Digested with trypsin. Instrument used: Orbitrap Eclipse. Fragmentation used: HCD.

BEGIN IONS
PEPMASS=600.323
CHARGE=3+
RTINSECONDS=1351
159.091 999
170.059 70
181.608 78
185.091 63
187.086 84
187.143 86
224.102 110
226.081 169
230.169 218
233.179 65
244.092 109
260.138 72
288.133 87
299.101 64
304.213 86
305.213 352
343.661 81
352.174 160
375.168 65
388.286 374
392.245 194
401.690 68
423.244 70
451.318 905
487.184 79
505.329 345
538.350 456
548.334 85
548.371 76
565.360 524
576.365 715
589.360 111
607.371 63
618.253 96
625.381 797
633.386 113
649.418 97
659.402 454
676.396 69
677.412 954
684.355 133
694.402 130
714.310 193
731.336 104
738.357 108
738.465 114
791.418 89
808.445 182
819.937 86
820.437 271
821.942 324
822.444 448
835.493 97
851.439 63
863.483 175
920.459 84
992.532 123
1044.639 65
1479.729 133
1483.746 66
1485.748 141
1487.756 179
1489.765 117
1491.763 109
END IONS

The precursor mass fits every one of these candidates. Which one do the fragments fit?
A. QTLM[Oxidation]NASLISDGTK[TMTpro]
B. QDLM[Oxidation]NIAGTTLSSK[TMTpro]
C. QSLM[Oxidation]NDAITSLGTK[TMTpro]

Choice B (QDLM[Oxidation]NIAGTTLSSK[TMTpro]).

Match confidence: 0.99
Fragment matches: 451.318 y1, 625.381 y3, 538.350 y2, 305.213 intact tag, 714.310 b6-NH3, 226.081 b2-H2O, 738.465 y4, 244.092 b2, 731.336 b6, 618.253 b5, 487.184 b4-NH3, 375.168 LM[Oxidation]N internal, 607.371 y3-H2O